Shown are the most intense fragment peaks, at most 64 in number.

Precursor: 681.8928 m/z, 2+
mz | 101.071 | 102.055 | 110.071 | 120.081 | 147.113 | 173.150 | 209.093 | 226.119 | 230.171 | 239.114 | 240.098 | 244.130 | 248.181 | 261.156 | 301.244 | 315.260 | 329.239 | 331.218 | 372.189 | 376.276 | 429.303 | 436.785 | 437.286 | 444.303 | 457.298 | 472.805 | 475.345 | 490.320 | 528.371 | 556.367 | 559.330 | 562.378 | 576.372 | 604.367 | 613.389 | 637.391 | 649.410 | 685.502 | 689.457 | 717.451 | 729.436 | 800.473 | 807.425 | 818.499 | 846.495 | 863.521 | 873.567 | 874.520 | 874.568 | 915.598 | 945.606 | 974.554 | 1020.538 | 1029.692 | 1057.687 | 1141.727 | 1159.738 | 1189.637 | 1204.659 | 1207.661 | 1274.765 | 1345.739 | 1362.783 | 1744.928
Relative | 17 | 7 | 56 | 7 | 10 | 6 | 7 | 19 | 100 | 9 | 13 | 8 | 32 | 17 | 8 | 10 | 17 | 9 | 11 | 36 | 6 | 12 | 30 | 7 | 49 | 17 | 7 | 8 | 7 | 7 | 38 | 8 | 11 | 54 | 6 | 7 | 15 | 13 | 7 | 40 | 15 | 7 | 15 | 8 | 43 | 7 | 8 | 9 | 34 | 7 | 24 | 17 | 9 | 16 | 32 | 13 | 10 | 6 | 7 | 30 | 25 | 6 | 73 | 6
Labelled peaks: 376.276 is y1+ +K(tmt) | 490.320 is y2+ +N | 807.425 is y5+ +GME | 1020.538 is y7+ +NV | 457.298 is b2+ +(tmt)-LN | 556.367 is b3+ +V | 613.389 is b4+ +G | 315.260 is a1+ | 429.303 is a2+ | 528.371 is a3+ | 1362.783 is parent+ | 102.055 is Imm-E | 230.171 is tag ion
Best hit: (tmt)-LNVGMENK(tmt) (prob. 0.90)
Elemental formula: C53[13C]8H105N13[15N]2O17S
Species: Homo sapiens
Precursor neutral mass: 1361.771 Da
Order taken from the database: M5-E6

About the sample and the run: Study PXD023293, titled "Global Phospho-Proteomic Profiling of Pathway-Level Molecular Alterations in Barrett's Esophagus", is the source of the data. Sample origin: Homo sapiens. Pilot study mapping proteome and phosphoproteome changes in Barrett's esophagus lesions versus paired adjacent normal squamous tissue and biopsies from non-Barrett's patients. Two cohorts of ten biopsies each (discovery, deeply fractionated; validation, shallow) were TMT-multiplexed, with phosphopeptide enrichment. The sample: material: esophageal biopsy; multiplexed: Barrett's esophagus, paired adjacent normal and non-Barrett's control biopsies. Digestion of the proteins employed trypsin. Instrument for these spectra: Q Exactive HF-X. These are deconvoluted peaks, so an ion of higher charge, the precursor included, can appear at its 1+ m/z.